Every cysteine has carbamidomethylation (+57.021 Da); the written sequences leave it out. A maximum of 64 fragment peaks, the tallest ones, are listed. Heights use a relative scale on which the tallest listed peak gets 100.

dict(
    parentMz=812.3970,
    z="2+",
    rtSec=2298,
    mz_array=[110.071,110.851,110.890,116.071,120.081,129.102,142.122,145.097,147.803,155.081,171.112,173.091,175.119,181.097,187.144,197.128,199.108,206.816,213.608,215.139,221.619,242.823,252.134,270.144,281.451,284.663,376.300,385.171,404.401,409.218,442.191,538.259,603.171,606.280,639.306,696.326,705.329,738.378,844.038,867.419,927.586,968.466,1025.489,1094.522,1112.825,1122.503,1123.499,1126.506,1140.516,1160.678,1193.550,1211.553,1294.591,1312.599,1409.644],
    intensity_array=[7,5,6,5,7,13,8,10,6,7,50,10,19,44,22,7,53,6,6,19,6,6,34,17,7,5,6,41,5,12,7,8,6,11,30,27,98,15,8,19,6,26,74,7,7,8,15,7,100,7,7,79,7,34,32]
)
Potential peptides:
1. LTPTADGTEVTESFR | 0.99
Molecular formula: C69H110N18O27
Precursor mass error: +0.4 ppm
Matched intensity: 85%
Bonds covered: 12 of 14
Protein: Coenzyme Q-binding protein COQ10 START domain-containing protein (Rv1883c, O07748)
Organism: Mycobacterium tuberculosis
Measured neutral mass: 1622.779 Da
Residues whose order the peaks leave open: L1-T2, S13-F14
Peak assignments: y10 at 1140.516, y13(2+) at 705.329, y11 at 1211.553, y9 at 1025.489, internal TP at 199.108, internal TP-CO at 171.112, internal TP-H2O at 181.097, internal PTAD at 385.171, internal PTA-H2O at 252.134, y12 at 1312.599, y13 at 1409.644, y5 at 639.306, y13-H2O(2+) at 696.326, y8 at 968.466, a2 at 187.144, y7 at 867.419, y1 at 175.119, b2 at 215.139, internal PTA at 270.144, y6 at 738.378, y3 at 409.218, y11(2+) at 606.280, internal TA at 173.091, internal TA-CO at 145.097, y10-H2O at 1122.503, y4 at 538.259, b2-H2O at 197.128, internal PTADG at 442.191, internal TA-H2O at 155.081, imm(F) at 120.081, y11-H2O at 1193.550, y12-H2O at 1294.591

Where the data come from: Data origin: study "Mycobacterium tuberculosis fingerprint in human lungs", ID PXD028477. Organisms in this study: Homo sapiens and Mycobacterium tuberculosis H37Rv. Proof-of-concept study testing whether pulmonary tuberculosis can be diagnosed from exhaled breath condensate (EBC) by detecting Mycobacterium tuberculosis lipids, lipoarabinomannan and proteins. Label-free proteomics compared individual EBCs from smear-positive adult TB patients and culture- or smear-positive children with healthy adults, healthy children and adults with bacterial pneumonia, and followed some children during anti-TB treatment. Digestion: trypsin. For these measurements the instrument was Q Exactive HF-X.